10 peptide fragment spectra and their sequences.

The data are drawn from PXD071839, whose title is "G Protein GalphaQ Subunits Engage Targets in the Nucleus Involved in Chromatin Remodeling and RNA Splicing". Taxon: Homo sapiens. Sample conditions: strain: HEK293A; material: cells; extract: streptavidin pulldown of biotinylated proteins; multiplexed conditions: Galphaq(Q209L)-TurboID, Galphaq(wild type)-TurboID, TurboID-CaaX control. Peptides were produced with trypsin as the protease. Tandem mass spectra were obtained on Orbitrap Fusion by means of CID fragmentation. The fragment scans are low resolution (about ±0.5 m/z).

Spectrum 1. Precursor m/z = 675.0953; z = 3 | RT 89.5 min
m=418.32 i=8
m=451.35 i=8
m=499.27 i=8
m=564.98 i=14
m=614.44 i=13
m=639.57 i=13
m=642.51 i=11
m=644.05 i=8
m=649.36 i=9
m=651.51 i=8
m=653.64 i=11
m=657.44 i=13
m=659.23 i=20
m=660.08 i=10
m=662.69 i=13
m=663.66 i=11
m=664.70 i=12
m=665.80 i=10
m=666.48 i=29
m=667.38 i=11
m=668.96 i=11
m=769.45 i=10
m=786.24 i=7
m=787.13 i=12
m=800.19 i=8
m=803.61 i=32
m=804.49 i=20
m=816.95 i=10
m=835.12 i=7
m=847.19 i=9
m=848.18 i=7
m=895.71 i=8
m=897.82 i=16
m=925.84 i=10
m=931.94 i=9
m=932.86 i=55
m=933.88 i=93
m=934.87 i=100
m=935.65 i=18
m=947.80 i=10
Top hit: (tmtpro)-LHQLVMNK(tmtpro)K(tmtpro)
Probability correct: 99%
Formula: C73[13C]21H162N18[15N]6O21S; Backbone bonds with an ion: 5 of 8
Explained peaks:
803.61: y8++
666.48: b3-NH3
564.98: y4++
614.44: y5++
787.13: b8++
667.38: b3-NH3 13C
418.32: b1
895.71: b5
499.27: y3++
451.35: y1

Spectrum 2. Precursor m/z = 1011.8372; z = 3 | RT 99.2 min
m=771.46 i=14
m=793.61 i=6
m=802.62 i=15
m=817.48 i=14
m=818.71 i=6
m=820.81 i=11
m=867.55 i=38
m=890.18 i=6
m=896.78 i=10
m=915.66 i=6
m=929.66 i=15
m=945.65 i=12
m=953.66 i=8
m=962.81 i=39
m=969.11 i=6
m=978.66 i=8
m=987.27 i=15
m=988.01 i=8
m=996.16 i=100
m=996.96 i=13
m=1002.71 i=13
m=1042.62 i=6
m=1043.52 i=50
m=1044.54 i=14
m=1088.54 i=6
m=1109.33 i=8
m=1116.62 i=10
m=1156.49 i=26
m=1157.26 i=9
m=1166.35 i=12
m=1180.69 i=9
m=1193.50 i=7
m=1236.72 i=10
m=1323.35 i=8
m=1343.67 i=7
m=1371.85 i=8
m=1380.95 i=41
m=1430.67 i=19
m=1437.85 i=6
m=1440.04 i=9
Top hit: (tmtpro)-QESPAPEPPTQHSYTYNVSNLDVR
Probability correct: 90%
Formula: C126[13C]7H202N34[15N]2O45; Backbone bonds with an ion: 11 of 23
Explained peaks:
996.16: y17++
1043.52: b7
1380.95: b22++
1430.67: y12
802.62: y7 or b12++
817.48: b5
1044.54: b7 13C
1166.35: b18++
1236.72: y22++
1116.62: b17++
1180.69: y10
1109.33: y19++
1323.35: b21++
1371.85: b22-H2O++
1343.67: y11
1193.50: y21++
793.61: b12-H2O++
969.11: b15-H2O++
890.18: y15-H2O++

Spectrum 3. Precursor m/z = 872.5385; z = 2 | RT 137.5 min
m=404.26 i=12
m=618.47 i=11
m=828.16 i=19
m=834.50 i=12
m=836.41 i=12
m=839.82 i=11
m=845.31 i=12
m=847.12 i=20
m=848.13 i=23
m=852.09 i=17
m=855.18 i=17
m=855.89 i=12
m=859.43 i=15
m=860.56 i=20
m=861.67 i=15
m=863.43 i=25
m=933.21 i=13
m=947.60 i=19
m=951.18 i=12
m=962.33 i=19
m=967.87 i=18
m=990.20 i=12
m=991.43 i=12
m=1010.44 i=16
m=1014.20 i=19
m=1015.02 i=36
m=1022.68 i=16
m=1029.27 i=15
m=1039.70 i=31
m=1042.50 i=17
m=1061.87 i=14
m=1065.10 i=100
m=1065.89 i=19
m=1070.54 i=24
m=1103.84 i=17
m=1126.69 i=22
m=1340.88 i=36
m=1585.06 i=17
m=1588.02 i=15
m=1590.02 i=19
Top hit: (tmtpro)-VTISPQLLLATQR
Probability correct: 90%
Formula: C72[13C]7H139N19[15N]2O22; Backbone bonds with an ion: 3 of 12
Explained peaks:
1340.88: y12
1039.70: y9
863.43: precursor-H2O++
1126.69: y10
1022.68: y9-NH3
404.26: y3 or b1
618.47: b3

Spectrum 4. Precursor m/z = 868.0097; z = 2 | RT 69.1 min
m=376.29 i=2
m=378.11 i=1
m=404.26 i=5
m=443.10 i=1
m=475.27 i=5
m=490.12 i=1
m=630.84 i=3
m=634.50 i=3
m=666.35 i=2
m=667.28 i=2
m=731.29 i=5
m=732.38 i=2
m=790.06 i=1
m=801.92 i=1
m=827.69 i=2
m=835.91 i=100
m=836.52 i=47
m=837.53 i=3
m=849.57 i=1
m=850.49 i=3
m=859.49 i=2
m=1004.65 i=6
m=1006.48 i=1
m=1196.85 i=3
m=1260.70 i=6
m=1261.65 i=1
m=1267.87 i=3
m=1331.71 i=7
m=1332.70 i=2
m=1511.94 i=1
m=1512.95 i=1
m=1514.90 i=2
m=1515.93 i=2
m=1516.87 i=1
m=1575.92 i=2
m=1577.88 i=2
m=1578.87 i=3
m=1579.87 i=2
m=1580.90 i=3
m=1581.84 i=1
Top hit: (tmtpro)-VAPK(tmtpro)PPQM(ox)SR
Probability correct: 90%
Formula: C64[13C]14H133N17[15N]4O20S; Backbone bonds with an ion: 3 of 9
Explained peaks:
1331.71: y9
1004.65: b4
1260.70: y8
475.27: b2
731.29: y6
404.26: b1
630.84: y8++
666.35: y9++
376.29: a1
1332.70: y9 13C
732.38: y6 13C
1261.65: y8 13C

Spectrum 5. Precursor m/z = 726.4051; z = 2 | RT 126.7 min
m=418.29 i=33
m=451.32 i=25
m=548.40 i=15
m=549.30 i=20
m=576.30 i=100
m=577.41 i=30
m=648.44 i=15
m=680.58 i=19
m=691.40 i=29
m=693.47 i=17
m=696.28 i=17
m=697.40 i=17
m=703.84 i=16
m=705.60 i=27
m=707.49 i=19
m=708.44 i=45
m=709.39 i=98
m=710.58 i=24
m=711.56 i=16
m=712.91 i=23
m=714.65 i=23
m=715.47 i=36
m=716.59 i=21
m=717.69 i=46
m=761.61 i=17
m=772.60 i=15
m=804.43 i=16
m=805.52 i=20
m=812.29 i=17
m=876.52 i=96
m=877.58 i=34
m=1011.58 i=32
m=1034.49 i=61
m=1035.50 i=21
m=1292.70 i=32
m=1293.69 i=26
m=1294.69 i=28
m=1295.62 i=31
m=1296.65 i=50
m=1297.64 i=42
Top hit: (tmtpro)-IMVLDC(cam)QLR
Probability correct: 98%
Formula: C56[13C]7H111N15[15N]2O17S2; Backbone bonds with an ion: 5 of 8
Explained peaks:
576.30: y4
876.52: b5
1034.49: y8
717.69: precursor-H2O++
877.58: b5 13C
418.29: b1
577.41: y4 13C
691.40: y5
1035.50: y8 13C
549.30: b2
761.61: b4
804.43: y6
648.44: b3

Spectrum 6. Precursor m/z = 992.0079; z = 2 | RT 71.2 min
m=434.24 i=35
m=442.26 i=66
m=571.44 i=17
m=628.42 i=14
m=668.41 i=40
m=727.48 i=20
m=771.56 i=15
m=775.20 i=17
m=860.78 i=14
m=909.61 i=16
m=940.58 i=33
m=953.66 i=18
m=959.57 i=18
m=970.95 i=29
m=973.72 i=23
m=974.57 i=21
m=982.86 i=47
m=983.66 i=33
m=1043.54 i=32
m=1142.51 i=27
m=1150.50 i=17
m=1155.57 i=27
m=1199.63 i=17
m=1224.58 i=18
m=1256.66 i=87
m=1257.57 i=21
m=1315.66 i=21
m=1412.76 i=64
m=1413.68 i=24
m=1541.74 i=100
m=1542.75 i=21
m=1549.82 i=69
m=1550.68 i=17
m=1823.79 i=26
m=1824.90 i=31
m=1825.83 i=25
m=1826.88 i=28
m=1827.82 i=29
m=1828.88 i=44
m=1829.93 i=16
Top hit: (tmtpro)-EHGVGGVSQC(cam)PEPGLR
Probability correct: 99%
Formula: C77[13C]7H136N24[15N]2O27S; Backbone bonds with an ion: 10 of 15
Explained peaks:
1541.74: b12
1256.66: y12
1549.82: y15
442.26: y4
1412.76: y14
982.86: precursor-H2O++
668.41: y6
434.24: b1
940.58: b7
1043.54: y9
1155.57: b9
1142.51: y10
1413.68: y14 13C
1542.75: b12 13C
1315.66: b10
1257.57: y12 13C
727.48: b4
1199.63: y11
571.44: y5 or b2
1550.68: y15 13C
771.56: b12++
628.42: b3

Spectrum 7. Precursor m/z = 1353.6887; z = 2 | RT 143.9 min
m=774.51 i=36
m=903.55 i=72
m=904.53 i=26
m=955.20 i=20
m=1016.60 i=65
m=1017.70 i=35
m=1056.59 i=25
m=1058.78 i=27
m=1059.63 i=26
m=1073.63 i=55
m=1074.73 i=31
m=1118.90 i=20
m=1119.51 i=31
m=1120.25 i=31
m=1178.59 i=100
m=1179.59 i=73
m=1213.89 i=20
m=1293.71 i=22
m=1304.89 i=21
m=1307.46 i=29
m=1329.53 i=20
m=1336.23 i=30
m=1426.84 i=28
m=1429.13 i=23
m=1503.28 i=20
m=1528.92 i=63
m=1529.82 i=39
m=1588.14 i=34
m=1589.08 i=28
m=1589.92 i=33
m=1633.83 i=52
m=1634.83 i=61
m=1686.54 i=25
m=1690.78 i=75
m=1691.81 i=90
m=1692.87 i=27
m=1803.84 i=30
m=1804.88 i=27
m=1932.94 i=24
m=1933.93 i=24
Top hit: (tmtpro)-AGVLEELGPWGDSLEETGAATGSR
Probability correct: 90%
Formula: C110[13C]7H185N29[15N]2O42; Backbone bonds with an ion: 6 of 23
Explained peaks:
1178.59: y12
1691.81: y17 13C
1690.78: y17
1179.59: y12 13C
903.55: b6
1016.60: b7
1528.92: b12
1634.83: y16 13C
1073.63: b8
1633.83: y16
1529.82: b12 13C
774.51: b5
1017.70: b7 13C
1074.73: b8 13C
1803.84: y18
1804.88: y18 13C
904.53: b6 13C
1056.59: b8-NH3
1933.93: y19 13C
1932.94: y19
1293.71: y13

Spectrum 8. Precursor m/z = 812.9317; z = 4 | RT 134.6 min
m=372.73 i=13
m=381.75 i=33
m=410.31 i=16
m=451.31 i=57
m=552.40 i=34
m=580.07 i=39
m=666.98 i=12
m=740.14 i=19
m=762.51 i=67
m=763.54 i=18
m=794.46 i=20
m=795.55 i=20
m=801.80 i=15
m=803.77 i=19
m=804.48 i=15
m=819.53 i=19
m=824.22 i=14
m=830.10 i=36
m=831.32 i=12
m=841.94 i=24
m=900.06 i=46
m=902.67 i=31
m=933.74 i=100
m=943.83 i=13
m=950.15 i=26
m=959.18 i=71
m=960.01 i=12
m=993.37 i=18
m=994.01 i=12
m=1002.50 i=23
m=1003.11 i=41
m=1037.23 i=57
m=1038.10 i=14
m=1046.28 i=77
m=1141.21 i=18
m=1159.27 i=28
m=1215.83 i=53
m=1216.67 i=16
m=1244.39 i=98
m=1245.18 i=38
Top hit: (tmtpro)-AAGALLTEGEAC(cam)HMSLSSPELGPLTK(tmtpro)
Probability correct: 90%
Formula: C128[13C]14H236N32[15N]4O45S2; Backbone bonds with an ion: 9 of 25
Explained peaks:
1244.39: b22++
1046.28: b18++
959.18: b16++
762.51: y4
451.31: y1
1037.23: b18-H2O++
1215.83: b21++
580.07: y8++
552.40: y2
381.75: y4++
902.67: b15++ or b7
1159.27: b20++
950.15: b16-H2O++
1002.50: b17++
819.53: y5
740.14: y18+++
763.54: y4 13C
410.31: y5++
666.98: y10++

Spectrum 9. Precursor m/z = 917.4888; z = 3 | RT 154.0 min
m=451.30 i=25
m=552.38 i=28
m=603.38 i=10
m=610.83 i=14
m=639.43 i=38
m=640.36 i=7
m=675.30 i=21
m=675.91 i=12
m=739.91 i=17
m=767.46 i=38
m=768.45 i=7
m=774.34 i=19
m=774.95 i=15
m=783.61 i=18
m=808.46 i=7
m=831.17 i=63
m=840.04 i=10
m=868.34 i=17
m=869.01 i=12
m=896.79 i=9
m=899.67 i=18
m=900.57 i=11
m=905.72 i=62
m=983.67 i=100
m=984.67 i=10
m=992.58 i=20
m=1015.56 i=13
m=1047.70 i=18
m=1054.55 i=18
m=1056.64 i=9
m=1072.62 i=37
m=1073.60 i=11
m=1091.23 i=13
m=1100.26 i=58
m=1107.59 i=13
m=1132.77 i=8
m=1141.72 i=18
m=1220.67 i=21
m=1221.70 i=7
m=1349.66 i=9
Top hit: (tmtpro)-VWSMLADLEESLGTFQSTK(tmtpro)
Probability correct: 99%
Formula: C111[13C]14H198N24[15N]4O38S; Backbone bonds with an ion: 13 of 18
Explained peaks:
983.67: b15-H2O++
831.17: b12-H2O++
1100.26: b17++
639.43: y3
767.46: y4
1072.62: y7
552.38: y2
451.30: y1
1220.67: b8
675.30: b9++
992.58: b6
774.34: b11-H2O++
1047.70: b16-H2O++
1054.55: y7-H2O
1141.72: b18-H2O++
783.61: b11++
868.34: b13++
739.91: b10++
610.83: b8++
1107.59: b7
1091.23: b17-H2O++
1015.56: y6
1073.60: y7 13C
840.04: b12++
1349.66: b9
1056.64: b16++
640.36: y3 13C
768.45: y4 13C
1221.70: b8 13C
808.46: b4

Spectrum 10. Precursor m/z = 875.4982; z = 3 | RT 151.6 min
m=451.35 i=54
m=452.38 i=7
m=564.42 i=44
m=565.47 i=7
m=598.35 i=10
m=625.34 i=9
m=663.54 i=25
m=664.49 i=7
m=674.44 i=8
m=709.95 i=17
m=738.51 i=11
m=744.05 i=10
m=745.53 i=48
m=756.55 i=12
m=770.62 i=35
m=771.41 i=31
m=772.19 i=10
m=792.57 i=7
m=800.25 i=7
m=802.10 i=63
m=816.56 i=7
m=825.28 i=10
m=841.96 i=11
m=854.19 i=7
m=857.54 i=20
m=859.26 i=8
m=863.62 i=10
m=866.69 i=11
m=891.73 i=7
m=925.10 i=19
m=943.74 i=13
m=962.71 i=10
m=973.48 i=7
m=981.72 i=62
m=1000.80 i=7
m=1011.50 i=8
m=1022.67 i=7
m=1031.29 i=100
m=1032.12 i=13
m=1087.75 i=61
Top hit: (tmtpro)-IISDVEEQEAAIMDIVIK(tmtpro)
Probability correct: 90%
Formula: C104[13C]14H200N22[15N]4O37S; Backbone bonds with an ion: 9 of 17
Explained peaks:
1031.29: b16++
802.10: b12++
981.72: b15++
1087.75: b17++
451.35: y1
745.53: b11++
564.42: y2
663.54: y3
925.10: b14++
709.95: b10++
674.44: b9++
1022.67: y6
891.73: y5
565.47: y2 13C
452.38: y1 13C
664.49: y3 13C